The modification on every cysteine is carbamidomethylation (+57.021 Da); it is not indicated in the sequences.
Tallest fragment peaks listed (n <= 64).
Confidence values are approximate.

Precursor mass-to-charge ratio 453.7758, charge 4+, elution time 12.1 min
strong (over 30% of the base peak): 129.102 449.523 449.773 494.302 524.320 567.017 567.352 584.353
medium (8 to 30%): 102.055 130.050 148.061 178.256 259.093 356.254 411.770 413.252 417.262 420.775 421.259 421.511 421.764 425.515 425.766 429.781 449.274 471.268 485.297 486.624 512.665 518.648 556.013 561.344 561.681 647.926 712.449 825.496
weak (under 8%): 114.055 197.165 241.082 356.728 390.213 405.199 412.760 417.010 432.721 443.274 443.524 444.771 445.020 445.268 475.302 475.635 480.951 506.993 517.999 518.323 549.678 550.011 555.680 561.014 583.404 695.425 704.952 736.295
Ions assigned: 148.061: y1 +E, 405.199: y3 +KE, 494.302: y8(2+), 486.624: y12(3+), 524.320: y13(3+) +I, 567.017: y14(3+) +K, 425.515: y14(4+), 114.055: b1 +[+42.0106]-A, 825.496: b7, 413.252: b7(2+), 512.665: b13(3+), 555.680: b14(3+) +E, 130.050: y1-H2O, 259.093: y2-H2O, 485.297: y8-H2O(2+), 567.352: b10-H2O(2+), 449.274: parent-H2O(4+), 449.523: parent-NH3(4+), 471.268: internal KARD, 102.055: immonium E, 425.766: y14(4+) iso1, 449.773: parent-NH3(4+) iso1, 556.013: b14(3+) iso1
Top hit: [+42.0106]-AKIKARDLRGKKKEE (confidence 98%)
PTMs: acetylation on the N-terminus; Theoretical neutral mass: 1811.0741 Da; Share of listed intensity explained: 51%; Bond coverage: 7 of 14; Protein's organism: Homo sapiens; Stretches of unproven order: K4-D7, L8-K12

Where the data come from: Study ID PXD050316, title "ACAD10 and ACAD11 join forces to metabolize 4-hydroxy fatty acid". Taxonomy: Homo sapiens. Sample conditions: material: cell lysate affinity pull-down; extract: anti-HA pull-down. The enzyme used for digestion was Glu-C. Fragment spectra were generated by HCD and measured on Orbitrap Fusion Lumos.